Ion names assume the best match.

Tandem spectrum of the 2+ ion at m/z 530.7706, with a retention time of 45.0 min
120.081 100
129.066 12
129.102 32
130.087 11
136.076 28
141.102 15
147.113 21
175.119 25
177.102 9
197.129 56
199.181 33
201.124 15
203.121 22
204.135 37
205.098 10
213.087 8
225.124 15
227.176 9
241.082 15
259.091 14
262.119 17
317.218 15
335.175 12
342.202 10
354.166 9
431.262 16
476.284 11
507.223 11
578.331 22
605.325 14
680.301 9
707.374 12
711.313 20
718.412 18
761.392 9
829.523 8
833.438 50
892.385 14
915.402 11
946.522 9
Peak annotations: 120.081 Imm-F, 129.102 y1-H2O, 130.087 y1-NH3, 147.113 y1, 197.129 a2, 204.135 y2, 225.124 b2, 241.082 EE-H2O internal, 259.091 EE internal, 262.119 FN internal, 317.218 y3, 354.166 b3, 431.262 y4, 578.331 y5, 707.374 y6
Candidate sequences:
- (-17.03)-QIEEFNIGK 0.99
Chemical formula: C48H73N11O16
Error: +2.8 ppm
Backbone bonds with an ion: 7 of 8
Protein match: Small ribosomal subunit protein uS9m (MRPS9, P82933)
Position in protein: 77-85
Species: Homo sapiens
Neutral mass: 1059.527 Da

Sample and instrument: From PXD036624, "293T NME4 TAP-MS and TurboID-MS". Sample organism: Homo sapiens. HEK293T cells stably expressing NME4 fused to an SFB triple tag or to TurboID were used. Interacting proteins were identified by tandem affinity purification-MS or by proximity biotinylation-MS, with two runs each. Sample conditions: strain: HEK293T; material: cells; treatment: bait: NME4. Peptides were generated by digestion with trypsin. Precursors were fragmented using HCD; instrument: Q Exactive HF.